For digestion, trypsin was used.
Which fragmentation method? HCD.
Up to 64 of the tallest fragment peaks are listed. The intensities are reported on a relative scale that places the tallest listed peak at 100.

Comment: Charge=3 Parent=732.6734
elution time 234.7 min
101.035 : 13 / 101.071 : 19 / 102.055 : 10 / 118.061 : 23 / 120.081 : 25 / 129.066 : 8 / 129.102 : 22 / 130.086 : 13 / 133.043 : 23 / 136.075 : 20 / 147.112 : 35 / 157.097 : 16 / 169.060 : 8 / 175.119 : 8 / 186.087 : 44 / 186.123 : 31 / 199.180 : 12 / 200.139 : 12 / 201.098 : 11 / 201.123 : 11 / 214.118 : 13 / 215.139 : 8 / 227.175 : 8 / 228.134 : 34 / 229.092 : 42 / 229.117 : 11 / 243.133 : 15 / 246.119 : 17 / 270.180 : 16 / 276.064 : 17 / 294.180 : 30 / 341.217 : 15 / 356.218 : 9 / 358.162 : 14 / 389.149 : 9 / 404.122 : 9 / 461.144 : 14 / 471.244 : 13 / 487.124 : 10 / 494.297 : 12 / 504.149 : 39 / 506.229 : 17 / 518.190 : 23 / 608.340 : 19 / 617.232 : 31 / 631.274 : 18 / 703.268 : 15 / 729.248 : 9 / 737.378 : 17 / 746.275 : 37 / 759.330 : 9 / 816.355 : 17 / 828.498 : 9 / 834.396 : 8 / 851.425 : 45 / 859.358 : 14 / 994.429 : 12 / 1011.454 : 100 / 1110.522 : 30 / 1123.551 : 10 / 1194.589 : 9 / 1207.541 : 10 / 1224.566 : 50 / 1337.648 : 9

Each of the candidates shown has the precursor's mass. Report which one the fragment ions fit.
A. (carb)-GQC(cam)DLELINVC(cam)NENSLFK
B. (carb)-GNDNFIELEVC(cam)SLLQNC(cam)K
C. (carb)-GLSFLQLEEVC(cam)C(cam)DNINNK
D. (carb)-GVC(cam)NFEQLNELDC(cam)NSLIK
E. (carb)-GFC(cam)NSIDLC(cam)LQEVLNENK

A; (carb)-GQC(cam)DLELINVC(cam)NENSLFK.

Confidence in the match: almost certain
Ion assignments: b1 (101.035), immonium Q (101.071), immonium E (102.055), immonium F (120.081), y1-H2O (129.102), y1-NH3 (130.086), immonium C(cam) (133.043), y1 (147.112), int NV-CO (186.123), int LI-CO (199.180), int IN-CO (200.139), a2 (201.098), int SL (201.123), int NV (214.118), int LE-CO (215.139), int LI (227.175), int IN (228.134), b2 (229.092), int DL (229.117), int LE (243.133), int C(cam)D (276.064), y2 (294.180), int LIN (341.217), int LEL (356.218), int DLE (358.162), int C(cam)DL (389.149), int QC(cam)D (404.122), int DLEL (471.244), b4-NH3 (487.124), y4 (494.297), b4 (504.149), y8++ (506.229), int C(cam)DLE (518.190), y5 (608.340), b5 (617.232), b6-NH3 (729.248), y6 (737.378), b6 (746.275), y7-NH3 (834.396), y7 (851.425), b7 (859.358), y8-NH3 (994.429), y8 (1011.454), y9 (1110.522), y10-NH3 (1207.541), y10 (1224.566), y11 (1337.648)